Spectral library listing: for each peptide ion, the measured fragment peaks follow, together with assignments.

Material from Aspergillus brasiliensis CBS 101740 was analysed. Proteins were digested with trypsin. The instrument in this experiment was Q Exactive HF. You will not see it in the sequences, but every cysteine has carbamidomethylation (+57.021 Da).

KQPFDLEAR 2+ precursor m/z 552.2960
84.045 : 67 [immonium E-H2O], 84.081 : 297 [immonium K-NH3], 86.097 : 161 [immonium L/I], 96.095 : 45, 101.071 : 158 [immonium Q], 101.107 : 63 [a1], 102.055 : 88 [immonium E], 107.734 : 40, 110.071 : 67, 120.081 : 172 [immonium F]
121.625 : 39, 129.065 : 61, 129.102 : 883, 130.086 : 45, 138.373 : 37, 147.113 : 65, 155.081 : 40, 159.076 : 204, 159.112 : 155, 173.092 : 82
175.119 : 297 [y1], 184.234 : 47, 187.071 : 150, 187.106 : 60, 187.144 : 170, 201.086 : 47, 205.097 : 57, 221.127 : 108, 222.123 : 155, 239.150 : 222 [b2-H2O]
240.132 : 279 [b2-NH3], 246.156 : 205 [y2], 256.092 : 178, 257.159 : 136 [b2], 258.122 : 52, 274.102 : 89, 294.181 : 61, 322.187 : 903, 360.154 : 53 [int. PFD], 375.195 : 39 [y3]
394.749 : 49, 424.216 : 51 [y7++], 437.214 : 62, 473.285 : 58, 478.261 : 38, 479.241 : 125 [y8-H2O++], 487.690 : 53, 488.281 : 178 [y4], 529.307 : 257, 529.802 : 80
534.771 : 63, 602.323 : 125, 603.310 : 74 [y5], 713.355 : 40, 731.367 : 329, 750.377 : 120 [y6], 830.423 : 120, 847.256 : 70, 847.430 : 999 [y7], 851.216 : 41
889.392 : 50, 890.394 : 61, 917.459 : 89, 976.485 : 37
Certainty: 0.99

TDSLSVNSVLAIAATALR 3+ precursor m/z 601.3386
157.133 : 353 [int. LA-CO], 158.860 : 198, 175.118 : 277 [y1], 184.248 : 177, 185.128 : 390 [int. LA], 217.081 : 372 [b2], 226.118 : 245, 268.997 : 163, 286.101 : 176 [b3-H2O], 302.613 : 279
304.112 : 263 [b3], 337.186 : 175, 359.240 : 221 [y3], 372.222 : 418, 460.288 : 387 [y4], 512.145 : 168, 531.325 : 999 [y5], 585.282 : 192 [b6-H2O], 704.268 : 172, 710.420 : 241
715.448 : 806 [y7], 786.485 : 730 [y8], 899.564 : 648 [y9], 903.419 : 196, 1719.470 : 177
Certainty: 0.99

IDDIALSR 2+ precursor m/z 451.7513
62.712 : 44, 70.066 : 118, 72.081 : 104, 76.797 : 50, 77.845 : 48, 79.519 : 48, 84.081 : 98, 86.097 : 999 [immonium L/I], 96.109 : 55, 103.766 : 55
107.748 : 62, 110.071 : 69, 120.081 : 188, 121.635 : 50, 129.101 : 139, 157.133 : 53, 158.092 : 71 [y1-NH3], 160.462 : 47, 175.118 : 135 [y1], 201.123 : 286 [a2]
212.492 : 57, 229.118 : 118 [b2], 262.149 : 55 [y2], 302.587 : 146, 344.143 : 121 [b3], 357.871 : 63, 392.338 : 57, 404.606 : 50, 407.886 : 51, 434.216 : 73
446.270 : 134 [y4], 559.357 : 122 [y5], 674.378 : 170 [y6], 789.407 : 60 [y7]
Certainty: 0.99